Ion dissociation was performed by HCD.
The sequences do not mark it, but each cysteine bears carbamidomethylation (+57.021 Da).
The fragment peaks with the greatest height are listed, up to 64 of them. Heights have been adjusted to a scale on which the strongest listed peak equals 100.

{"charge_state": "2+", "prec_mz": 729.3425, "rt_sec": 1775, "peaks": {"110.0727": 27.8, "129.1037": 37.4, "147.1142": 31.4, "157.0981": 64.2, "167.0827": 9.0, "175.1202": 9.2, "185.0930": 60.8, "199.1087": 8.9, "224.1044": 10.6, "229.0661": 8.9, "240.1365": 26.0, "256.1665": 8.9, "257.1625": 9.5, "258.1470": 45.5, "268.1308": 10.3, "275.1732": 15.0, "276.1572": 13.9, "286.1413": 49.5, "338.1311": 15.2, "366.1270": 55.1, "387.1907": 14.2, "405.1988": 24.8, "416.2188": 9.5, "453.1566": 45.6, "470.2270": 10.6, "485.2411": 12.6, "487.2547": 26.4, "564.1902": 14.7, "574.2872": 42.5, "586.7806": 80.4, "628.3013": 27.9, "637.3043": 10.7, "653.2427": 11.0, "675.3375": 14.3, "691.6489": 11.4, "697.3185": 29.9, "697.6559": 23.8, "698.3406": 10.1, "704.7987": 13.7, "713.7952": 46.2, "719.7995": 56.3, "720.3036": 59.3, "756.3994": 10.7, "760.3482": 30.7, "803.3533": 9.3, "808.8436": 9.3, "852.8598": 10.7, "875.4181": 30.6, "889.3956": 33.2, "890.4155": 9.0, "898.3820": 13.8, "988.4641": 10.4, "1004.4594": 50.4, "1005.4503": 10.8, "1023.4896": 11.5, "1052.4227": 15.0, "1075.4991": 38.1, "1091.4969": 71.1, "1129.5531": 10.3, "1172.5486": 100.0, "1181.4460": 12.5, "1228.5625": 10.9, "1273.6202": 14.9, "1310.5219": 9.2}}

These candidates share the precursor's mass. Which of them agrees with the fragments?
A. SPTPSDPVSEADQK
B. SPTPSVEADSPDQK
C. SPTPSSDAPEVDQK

Answer B: SPTPSVEADSPDQK.

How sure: 99%
Assigned peaks:
ion	m/z
y_11	1172.5486
y_11++	586.7806
a_2	157.0981
b_2	185.0930
b_3	286.1413
a_3	258.1470
y_5	574.2872
y_10	1075.4991
y_1-H2O	129.1037
y_8	889.3956
y_1	147.1142
y_7	760.3482
y_12-H2O++	628.3013
y_4	487.2547
y_2	275.1732
internal SVEA	387.1907
y_12++	637.3043
b_5	470.2270
y_9	988.4641
b_3-H2O	268.1308
b_7	698.3406
y_2-H2O	257.1625
b_2-H2O	167.0827
internal PT	199.1087